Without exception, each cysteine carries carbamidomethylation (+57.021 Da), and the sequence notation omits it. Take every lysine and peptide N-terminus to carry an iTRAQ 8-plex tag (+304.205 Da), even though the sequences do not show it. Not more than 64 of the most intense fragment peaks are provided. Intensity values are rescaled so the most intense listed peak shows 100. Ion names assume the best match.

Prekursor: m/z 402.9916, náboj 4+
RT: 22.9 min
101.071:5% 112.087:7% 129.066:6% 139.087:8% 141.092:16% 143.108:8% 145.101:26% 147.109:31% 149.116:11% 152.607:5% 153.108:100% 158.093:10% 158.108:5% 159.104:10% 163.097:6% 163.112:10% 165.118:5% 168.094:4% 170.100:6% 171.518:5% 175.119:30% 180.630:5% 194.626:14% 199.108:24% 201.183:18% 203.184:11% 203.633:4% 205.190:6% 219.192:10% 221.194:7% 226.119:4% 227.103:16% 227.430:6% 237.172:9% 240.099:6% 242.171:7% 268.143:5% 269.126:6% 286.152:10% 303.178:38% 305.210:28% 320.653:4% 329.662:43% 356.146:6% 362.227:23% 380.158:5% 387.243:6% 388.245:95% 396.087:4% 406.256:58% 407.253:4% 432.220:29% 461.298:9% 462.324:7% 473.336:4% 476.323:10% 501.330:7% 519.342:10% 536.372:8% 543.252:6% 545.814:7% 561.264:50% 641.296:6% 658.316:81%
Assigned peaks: 175.119 -> y1; 303.178 -> y2; 432.220 -> y3; 561.264 -> y4; 658.316 -> y5; 329.662 -> y5²⁺; 545.814 -> y6²⁺; 519.342 -> b2; 476.323 -> b3²⁺; 158.093 -> y1-NH3; 286.152 -> y2-NH3; 543.252 -> y4-H2O; 320.653 -> y5-H2O²⁺; 501.330 -> b2-H2O; 356.146 -> int. PEE; 101.071 -> immonium Q; 112.087 -> immonium R-NH3
Top hit: TLKPEEQR - 99%
Mods: only the fixed ones | Precursor mass error: -5.2 ppm | Cleavages seen: 6 of 7 | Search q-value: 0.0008

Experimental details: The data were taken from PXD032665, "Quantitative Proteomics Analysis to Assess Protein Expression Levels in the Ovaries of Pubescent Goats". Species sampled: Capra hircus. Recorded for this sample: strain: Anhui white goat; material: ovary; itraq mix: prepubertal and pubertal ovaries. Proteins were digested with trypsin. Tandem mass spectra were obtained on Q Exactive HF.